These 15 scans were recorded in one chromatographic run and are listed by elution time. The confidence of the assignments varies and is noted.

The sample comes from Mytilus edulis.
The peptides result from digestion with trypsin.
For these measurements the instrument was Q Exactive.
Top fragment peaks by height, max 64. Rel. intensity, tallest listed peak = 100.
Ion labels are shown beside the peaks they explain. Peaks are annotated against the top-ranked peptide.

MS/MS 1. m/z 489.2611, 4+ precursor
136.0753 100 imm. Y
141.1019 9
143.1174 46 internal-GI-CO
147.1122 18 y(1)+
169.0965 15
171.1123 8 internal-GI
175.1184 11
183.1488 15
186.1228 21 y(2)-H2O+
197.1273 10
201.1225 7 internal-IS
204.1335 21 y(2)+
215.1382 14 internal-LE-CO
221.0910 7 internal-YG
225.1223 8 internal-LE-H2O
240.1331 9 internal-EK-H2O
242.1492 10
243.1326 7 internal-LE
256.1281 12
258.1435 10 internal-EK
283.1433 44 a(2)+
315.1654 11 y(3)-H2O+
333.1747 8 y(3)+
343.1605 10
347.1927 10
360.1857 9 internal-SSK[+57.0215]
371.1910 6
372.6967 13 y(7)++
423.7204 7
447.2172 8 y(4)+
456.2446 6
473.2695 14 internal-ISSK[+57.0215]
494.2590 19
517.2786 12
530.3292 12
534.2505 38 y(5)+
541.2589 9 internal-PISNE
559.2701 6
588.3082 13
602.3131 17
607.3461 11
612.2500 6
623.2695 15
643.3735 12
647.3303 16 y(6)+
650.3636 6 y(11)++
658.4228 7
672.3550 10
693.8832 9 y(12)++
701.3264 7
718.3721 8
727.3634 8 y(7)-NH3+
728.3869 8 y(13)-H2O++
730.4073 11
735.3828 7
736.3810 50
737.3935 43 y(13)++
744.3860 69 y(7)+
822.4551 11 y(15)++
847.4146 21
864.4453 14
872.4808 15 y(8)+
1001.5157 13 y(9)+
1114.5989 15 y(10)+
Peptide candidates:
* FYGISSK[+57.0215]LEKPISNEGK, 0.90
Theoretical neutral mass: 1953.0207 Da
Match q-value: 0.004
Precursor neutral mass: 1953.015 Da

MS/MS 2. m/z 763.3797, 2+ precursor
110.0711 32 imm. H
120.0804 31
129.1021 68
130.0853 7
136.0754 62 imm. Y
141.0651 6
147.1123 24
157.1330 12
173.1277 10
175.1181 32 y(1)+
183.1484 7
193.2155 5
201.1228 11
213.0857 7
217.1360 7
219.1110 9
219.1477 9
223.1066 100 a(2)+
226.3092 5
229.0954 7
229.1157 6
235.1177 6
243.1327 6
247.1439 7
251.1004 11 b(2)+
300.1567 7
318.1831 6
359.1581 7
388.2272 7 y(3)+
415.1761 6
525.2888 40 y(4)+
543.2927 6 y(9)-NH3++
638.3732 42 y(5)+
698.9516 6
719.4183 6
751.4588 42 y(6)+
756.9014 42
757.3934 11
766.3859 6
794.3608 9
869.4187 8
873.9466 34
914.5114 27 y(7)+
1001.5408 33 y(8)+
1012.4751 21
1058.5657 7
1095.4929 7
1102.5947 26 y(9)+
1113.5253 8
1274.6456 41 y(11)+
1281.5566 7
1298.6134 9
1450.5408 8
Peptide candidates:
* SYGDTSYIIHNVR at M+1, 0.99
Theoretical neutral mass: 1523.7369 Da
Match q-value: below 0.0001
Precursor neutral mass: 1524.745 Da (M+1 peak)

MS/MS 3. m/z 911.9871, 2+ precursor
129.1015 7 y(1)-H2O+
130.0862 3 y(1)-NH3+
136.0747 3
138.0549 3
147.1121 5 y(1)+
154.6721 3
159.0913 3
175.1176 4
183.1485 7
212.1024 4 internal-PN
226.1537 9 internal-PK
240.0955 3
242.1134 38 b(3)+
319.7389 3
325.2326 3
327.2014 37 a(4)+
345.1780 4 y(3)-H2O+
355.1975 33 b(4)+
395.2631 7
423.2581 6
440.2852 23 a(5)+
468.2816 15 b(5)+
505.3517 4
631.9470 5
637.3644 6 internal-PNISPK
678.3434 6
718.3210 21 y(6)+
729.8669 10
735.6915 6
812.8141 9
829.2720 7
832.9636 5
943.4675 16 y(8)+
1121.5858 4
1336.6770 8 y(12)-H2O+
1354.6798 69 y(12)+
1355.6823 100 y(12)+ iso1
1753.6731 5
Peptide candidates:
* SGPLIPNISPKPEEESK at M+1, 0.90
Theoretical neutral mass: 1820.9520 Da
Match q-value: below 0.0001
Protein: MICOS complex subunit MIC60 (MEDL_49631, A0A8S3TUH2)
Precursor neutral mass: 1821.960 Da (M+1 peak)

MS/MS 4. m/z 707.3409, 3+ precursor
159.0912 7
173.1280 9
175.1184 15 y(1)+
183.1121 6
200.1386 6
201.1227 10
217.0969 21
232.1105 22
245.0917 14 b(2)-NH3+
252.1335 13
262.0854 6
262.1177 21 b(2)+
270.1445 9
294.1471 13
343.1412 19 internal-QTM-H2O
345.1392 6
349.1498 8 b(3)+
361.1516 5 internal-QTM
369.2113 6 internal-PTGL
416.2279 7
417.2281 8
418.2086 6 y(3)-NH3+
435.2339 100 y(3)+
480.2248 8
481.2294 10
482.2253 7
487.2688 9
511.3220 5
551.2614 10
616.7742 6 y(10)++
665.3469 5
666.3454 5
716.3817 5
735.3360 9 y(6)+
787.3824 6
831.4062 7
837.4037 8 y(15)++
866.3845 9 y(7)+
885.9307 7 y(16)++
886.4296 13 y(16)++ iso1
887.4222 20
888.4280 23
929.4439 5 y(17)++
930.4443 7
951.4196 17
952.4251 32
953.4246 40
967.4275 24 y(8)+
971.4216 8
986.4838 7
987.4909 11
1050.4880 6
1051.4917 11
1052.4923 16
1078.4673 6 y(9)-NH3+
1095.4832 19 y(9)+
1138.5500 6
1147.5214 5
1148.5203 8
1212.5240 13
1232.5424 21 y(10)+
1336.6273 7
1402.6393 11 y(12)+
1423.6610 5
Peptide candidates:
* FNSPTGLGIHQTMNADPYR at M+1, 0.99
Theoretical neutral mass: 2117.9953 Da
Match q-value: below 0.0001
Protein: Alanine--glyoxylate aminotransferase 2, mitochondrial (MEDL_64462, A0A8S3VH07)
Precursor neutral mass: 2119.001 Da (M+1 peak)

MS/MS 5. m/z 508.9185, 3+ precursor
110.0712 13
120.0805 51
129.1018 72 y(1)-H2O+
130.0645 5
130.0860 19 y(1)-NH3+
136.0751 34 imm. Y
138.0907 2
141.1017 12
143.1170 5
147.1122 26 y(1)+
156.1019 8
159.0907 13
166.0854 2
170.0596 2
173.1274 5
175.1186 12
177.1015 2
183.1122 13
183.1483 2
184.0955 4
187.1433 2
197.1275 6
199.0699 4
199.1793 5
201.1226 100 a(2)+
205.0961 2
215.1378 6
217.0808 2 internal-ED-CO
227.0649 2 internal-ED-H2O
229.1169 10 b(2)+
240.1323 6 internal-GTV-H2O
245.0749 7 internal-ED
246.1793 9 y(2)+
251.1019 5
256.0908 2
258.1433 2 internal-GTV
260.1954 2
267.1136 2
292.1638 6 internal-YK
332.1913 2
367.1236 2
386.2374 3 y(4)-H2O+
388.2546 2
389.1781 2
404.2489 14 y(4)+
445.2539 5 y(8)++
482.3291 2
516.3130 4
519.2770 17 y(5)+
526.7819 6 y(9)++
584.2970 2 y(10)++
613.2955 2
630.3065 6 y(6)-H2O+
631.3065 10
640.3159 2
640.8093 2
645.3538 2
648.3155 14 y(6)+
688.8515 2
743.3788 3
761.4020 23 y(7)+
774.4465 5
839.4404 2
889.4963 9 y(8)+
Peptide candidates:
* DLEDYKIEN[+0.9840]GTVK, 0.99
Theoretical neutral mass: 1523.7355 Da
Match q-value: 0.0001
Protein: glutamate dehydrogenase [NAD(P)(+)] (MEDL_31120, A0A8S3SAR2)
Precursor neutral mass: 1523.734 Da

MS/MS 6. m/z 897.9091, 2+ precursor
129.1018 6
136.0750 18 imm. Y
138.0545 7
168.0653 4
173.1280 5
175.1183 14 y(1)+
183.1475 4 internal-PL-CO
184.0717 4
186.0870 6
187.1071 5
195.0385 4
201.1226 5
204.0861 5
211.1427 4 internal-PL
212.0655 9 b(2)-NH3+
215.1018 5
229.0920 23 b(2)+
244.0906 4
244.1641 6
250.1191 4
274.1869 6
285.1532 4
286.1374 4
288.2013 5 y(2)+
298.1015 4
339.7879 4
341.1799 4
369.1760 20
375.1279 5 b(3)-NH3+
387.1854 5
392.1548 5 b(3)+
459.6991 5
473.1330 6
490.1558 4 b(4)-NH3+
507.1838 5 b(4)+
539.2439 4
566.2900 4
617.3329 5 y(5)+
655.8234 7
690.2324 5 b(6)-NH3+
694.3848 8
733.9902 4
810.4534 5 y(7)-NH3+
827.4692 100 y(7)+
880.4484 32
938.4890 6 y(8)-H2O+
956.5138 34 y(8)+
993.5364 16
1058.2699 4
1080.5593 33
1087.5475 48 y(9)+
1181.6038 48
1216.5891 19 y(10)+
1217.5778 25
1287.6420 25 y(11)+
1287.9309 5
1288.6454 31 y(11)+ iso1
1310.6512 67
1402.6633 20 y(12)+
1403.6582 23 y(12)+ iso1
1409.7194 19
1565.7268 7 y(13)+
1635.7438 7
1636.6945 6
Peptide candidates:
* NNYDAEMEPLNTNLR at M+1, 0.99
Theoretical neutral mass: 1792.8050 Da
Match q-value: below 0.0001
Precursor neutral mass: 1793.804 Da (M+1 peak)

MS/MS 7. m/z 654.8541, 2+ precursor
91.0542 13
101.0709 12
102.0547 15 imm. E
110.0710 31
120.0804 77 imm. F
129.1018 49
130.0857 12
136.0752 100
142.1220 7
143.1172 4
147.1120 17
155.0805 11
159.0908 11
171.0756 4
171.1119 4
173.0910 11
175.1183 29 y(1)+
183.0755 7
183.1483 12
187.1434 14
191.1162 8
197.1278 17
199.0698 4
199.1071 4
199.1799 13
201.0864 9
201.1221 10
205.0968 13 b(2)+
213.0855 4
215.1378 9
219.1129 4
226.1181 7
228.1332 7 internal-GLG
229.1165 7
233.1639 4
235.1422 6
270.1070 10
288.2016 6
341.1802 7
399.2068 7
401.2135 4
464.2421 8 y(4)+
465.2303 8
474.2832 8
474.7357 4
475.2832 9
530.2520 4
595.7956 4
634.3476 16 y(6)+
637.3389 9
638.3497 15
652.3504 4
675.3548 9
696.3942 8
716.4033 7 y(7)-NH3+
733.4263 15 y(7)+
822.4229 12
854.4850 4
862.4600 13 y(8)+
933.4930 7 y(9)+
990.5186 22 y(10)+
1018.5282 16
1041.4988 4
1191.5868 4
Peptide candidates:
* FGLGAEVGISTTR at M+1, 0.99
Theoretical neutral mass: 1306.6881 Da
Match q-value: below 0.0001
Precursor neutral mass: 1307.694 Da (M+1 peak)

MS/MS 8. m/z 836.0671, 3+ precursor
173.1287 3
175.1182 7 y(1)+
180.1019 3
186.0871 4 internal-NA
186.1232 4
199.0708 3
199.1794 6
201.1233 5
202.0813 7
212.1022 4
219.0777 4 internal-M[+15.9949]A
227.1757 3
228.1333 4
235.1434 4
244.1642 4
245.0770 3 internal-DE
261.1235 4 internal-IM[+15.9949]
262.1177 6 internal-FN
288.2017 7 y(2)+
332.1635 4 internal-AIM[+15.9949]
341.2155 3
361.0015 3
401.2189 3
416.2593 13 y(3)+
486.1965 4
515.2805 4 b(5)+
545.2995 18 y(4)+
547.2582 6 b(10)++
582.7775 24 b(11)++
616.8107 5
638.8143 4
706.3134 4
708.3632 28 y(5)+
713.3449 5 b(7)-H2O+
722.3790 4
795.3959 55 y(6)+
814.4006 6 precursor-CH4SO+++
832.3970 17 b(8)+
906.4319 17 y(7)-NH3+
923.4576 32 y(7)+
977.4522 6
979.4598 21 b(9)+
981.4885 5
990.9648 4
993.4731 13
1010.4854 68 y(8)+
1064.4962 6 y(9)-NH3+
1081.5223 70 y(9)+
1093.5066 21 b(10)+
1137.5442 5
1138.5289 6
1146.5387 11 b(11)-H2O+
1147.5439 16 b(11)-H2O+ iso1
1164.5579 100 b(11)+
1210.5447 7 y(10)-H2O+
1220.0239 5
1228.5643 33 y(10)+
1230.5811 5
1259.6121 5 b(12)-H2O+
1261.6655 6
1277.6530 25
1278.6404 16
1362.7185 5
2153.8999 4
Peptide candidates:
* KLGTDESTFNAIM[+15.9949]ASQSYEQLR at M+1, 0.99
Theoretical neutral mass: 2504.1853 Da
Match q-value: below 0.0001
Protein: Annexin (MEDL_5833, A0A8S3Q2H6)
Precursor neutral mass: 2505.179 Da (M+1 peak)

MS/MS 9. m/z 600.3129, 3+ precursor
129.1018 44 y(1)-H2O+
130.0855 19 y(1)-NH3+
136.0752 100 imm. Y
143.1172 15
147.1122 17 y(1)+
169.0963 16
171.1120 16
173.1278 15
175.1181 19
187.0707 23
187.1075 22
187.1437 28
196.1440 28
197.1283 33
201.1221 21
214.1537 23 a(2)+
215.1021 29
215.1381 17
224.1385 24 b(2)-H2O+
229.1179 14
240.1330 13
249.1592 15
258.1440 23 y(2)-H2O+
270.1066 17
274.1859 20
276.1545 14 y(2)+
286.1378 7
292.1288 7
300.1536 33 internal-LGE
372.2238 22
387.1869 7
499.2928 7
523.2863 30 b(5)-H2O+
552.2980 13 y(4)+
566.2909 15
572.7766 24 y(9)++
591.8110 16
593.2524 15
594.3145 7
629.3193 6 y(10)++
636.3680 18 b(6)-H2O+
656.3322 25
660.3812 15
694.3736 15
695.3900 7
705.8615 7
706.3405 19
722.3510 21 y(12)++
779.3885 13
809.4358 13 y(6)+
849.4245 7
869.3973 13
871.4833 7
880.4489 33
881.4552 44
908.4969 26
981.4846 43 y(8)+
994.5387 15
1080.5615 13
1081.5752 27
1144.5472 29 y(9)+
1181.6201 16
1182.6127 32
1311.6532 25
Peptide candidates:
* QLLGELYGDKEYLEK at M+1, 0.99
Theoretical neutral mass: 1796.9196 Da
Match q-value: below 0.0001
Precursor neutral mass: 1797.917 Da (M+1 peak)

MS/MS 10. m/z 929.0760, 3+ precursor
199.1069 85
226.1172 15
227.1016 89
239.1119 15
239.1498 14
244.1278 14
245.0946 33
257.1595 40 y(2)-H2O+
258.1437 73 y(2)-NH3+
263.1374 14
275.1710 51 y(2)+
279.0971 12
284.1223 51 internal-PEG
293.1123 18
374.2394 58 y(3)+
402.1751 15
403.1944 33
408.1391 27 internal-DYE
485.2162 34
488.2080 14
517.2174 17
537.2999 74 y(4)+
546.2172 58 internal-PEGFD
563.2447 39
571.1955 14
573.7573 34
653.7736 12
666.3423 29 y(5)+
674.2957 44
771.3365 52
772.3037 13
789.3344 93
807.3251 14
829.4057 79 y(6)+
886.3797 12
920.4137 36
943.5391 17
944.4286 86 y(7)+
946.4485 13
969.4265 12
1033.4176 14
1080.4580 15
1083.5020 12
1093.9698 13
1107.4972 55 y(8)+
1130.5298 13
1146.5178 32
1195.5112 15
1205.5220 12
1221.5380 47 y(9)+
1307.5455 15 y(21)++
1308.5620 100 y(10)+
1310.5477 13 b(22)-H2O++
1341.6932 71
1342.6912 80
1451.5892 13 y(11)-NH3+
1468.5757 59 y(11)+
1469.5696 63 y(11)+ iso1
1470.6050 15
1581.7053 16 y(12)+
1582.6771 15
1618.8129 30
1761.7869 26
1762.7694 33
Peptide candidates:
* GLPEGFDKDPM[+15.9949]LC[+57.0215]SNYDYEYVQK at M+1, 0.98
Theoretical neutral mass: 2783.2095 Da
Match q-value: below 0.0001
Protein: SQOR (MEDL_41489, A0A8S3T3V0)
Precursor neutral mass: 2784.206 Da (M+1 peak)

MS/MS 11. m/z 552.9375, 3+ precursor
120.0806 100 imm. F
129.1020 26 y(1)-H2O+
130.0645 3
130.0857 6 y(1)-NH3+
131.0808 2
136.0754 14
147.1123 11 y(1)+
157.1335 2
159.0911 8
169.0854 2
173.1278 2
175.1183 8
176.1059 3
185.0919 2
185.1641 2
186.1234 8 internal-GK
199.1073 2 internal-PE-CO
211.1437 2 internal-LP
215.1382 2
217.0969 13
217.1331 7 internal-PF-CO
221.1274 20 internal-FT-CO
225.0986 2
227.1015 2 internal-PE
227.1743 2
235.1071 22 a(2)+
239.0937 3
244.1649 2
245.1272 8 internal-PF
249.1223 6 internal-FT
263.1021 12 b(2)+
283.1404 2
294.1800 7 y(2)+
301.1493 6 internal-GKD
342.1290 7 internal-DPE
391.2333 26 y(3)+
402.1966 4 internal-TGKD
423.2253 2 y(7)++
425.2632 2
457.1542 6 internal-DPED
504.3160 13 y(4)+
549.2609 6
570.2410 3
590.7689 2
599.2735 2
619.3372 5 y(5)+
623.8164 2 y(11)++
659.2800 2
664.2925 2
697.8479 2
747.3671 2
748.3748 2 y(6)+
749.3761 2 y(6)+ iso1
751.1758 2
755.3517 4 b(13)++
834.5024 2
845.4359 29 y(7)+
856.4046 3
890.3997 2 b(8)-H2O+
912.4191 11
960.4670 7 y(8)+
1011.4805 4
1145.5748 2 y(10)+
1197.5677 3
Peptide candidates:
* FDFTGKDPEDLPFK at M+1, 0.99
Theoretical neutral mass: 1654.7879 Da
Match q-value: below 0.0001
Protein: CRK (MEDL_38446, A0A8S3T335)
Precursor neutral mass: 1655.791 Da (M+1 peak)

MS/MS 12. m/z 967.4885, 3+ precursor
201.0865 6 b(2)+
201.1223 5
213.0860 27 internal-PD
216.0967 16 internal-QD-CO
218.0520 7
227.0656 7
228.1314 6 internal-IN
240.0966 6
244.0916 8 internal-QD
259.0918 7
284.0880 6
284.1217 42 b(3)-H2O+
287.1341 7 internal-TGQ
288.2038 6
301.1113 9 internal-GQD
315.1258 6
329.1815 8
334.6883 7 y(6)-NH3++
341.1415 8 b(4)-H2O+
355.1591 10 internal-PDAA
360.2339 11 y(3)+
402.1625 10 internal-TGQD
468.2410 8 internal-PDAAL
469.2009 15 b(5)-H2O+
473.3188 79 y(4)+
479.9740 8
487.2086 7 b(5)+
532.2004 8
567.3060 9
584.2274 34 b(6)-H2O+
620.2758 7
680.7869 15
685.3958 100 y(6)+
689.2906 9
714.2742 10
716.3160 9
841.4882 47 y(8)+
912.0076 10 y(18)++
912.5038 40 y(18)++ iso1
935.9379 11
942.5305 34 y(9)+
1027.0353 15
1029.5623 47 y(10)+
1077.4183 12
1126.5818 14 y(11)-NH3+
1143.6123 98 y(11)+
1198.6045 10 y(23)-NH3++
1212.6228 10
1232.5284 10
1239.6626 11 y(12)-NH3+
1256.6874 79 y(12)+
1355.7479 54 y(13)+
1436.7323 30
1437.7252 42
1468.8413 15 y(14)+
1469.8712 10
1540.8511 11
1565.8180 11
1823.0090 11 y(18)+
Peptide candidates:
* EATGQDFVDNPDAALVINSTGVPDIGKR at M+1, 0.80
* EATGQDFVDN[+0.9840]PDAALVINSTGVPDIGKR, 0.10
Protein: CNTNAP2 (MEDL_49520, A0A8S3TT67)
Precursor neutral mass: 2899.444 Da (M+1 peak)

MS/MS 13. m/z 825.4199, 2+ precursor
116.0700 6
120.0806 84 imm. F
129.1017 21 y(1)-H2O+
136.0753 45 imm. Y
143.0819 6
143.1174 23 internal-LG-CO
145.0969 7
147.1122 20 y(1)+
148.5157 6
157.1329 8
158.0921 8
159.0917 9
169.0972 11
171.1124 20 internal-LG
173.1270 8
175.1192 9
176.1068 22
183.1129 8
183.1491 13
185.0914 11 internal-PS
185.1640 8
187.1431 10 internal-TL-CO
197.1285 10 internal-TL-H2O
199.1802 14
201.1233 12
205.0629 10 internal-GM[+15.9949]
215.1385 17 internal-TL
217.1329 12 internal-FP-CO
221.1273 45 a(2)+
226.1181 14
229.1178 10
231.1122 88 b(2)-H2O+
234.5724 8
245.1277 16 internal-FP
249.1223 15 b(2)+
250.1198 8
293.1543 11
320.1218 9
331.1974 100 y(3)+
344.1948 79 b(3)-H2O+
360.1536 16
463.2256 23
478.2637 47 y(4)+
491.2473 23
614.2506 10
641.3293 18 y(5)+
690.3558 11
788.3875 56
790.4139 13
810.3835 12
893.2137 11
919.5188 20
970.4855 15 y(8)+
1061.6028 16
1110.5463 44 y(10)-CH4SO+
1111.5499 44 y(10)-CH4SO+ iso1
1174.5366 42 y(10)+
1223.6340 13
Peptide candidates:
* FTLLGM[+15.9949]DTLYFPSK at M+1, 0.99
Theoretical neutral mass: 1647.8218 Da
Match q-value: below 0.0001
Protein: GDAP1 (MEDL_45447, A0A8S3TGL8)
Precursor neutral mass: 1648.825 Da (M+1 peak)

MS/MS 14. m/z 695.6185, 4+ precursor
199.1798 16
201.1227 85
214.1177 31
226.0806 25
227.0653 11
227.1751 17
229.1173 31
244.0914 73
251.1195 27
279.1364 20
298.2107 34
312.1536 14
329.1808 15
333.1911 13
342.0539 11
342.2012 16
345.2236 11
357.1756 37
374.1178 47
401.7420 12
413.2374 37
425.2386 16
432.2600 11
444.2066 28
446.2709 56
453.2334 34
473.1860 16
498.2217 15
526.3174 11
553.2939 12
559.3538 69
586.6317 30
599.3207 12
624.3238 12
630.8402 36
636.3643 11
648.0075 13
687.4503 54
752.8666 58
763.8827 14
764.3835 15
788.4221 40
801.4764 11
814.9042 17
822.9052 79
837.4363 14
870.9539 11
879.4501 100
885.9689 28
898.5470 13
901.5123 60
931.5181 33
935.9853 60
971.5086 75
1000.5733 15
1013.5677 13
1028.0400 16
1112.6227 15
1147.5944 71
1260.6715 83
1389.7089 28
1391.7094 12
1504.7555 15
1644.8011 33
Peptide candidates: unidentified
Precursor neutral mass: 2778.445 Da

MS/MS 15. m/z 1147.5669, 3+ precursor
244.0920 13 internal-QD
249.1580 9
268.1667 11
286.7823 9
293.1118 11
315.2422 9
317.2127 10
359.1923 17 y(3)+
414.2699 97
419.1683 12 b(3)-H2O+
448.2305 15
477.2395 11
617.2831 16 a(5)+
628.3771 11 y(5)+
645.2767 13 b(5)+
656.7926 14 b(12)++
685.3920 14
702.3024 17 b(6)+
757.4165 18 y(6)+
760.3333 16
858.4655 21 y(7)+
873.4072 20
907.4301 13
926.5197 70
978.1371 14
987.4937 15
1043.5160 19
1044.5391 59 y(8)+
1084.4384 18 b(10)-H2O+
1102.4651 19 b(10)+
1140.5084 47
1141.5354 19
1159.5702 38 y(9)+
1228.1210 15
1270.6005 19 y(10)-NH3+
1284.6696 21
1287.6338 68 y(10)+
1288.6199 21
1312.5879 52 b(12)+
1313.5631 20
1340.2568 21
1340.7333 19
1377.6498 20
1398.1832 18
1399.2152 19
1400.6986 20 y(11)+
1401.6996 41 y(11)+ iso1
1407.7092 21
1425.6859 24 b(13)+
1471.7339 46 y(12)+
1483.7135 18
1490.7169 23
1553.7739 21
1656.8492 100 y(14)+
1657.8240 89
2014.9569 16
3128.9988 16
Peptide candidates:
* WSYAHGPSDTPLLGSTIGQALQDWTELRPDK at M+1, 0.85
* WSYAHGPSDTPLLGSTIGQ[+0.9840]ALQDWTELRPDK, 0.10
Theoretical neutral mass: 3438.6844 Da
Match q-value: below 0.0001
Precursor neutral mass: 3439.679 Da (M+1 peak)